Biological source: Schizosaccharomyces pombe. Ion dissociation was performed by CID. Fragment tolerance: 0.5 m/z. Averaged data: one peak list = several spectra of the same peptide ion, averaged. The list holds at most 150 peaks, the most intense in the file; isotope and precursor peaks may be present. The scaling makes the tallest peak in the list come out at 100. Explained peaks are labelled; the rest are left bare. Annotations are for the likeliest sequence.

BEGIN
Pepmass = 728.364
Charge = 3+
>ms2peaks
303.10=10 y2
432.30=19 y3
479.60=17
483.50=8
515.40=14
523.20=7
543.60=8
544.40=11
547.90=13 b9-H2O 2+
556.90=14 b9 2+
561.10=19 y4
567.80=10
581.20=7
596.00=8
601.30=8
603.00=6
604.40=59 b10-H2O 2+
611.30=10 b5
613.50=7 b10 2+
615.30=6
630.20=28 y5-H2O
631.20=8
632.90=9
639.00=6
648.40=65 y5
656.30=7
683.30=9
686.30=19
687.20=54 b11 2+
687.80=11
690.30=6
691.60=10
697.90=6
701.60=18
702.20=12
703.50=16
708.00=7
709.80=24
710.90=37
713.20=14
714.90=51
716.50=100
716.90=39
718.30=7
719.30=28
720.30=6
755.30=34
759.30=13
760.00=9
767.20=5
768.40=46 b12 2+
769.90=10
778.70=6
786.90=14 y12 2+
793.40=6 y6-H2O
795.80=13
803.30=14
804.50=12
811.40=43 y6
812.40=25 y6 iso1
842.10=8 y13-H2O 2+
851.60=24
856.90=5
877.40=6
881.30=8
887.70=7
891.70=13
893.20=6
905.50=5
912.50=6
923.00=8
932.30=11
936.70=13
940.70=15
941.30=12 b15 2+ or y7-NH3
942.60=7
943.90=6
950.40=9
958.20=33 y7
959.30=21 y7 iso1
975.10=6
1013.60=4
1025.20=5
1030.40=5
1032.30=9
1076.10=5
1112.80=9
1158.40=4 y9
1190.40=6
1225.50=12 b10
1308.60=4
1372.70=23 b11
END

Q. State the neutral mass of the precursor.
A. Multiplying (m/z − 1.00728) by 3 gives a neutral mass of 2182.070 Da.

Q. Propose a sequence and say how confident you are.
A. QQILQLWDSLFYSEEQR - 99%

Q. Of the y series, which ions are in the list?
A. y2, y3, y4, y5, y6, y7, y9 and y12.

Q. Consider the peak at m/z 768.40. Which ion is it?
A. Ion b12 2+ is the peak at m/z 768.40: the first 12 residues (QQILQLWDSLFY), charge 2+.

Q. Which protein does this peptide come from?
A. Anaphase spindle elongation protein 1 (ase1, Q9HDY1), residues 325 to 341.

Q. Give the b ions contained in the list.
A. b5, b9, b10, b11 and b12.